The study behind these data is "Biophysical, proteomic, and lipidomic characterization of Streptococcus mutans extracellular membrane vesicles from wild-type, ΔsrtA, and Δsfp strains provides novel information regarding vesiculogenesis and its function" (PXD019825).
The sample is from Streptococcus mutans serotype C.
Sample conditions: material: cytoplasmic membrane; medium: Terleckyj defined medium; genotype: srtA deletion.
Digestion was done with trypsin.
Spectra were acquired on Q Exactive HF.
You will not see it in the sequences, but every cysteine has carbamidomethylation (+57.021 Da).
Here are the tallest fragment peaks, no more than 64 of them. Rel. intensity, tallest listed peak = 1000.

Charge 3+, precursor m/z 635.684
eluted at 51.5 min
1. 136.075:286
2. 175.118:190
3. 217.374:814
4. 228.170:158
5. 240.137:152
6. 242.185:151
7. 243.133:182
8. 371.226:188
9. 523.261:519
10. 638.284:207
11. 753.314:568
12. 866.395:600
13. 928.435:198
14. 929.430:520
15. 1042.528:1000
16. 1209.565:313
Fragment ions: y1 at 175.12; b2 at 242.19; EI internal at 243.13; b3 at 371.23; y4 at 523.26; y5 at 638.28; y6 at 753.31; y7 at 866.40; y10 at 1209.57
Likeliest peptide: LKEIIVSQKLN(+0.98)DSNFR, probability 99%
Modifications: deamidation on N11; Molecular formula: C84H141N23O27; Calculated monoisotopic mass: 1904.0367 Da; Matched intensity: 48%; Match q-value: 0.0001; Organism: Streptococcus mutans; Order not fixed by the main ion series: L1-K2, I4-V6, S7-K9, S13-F15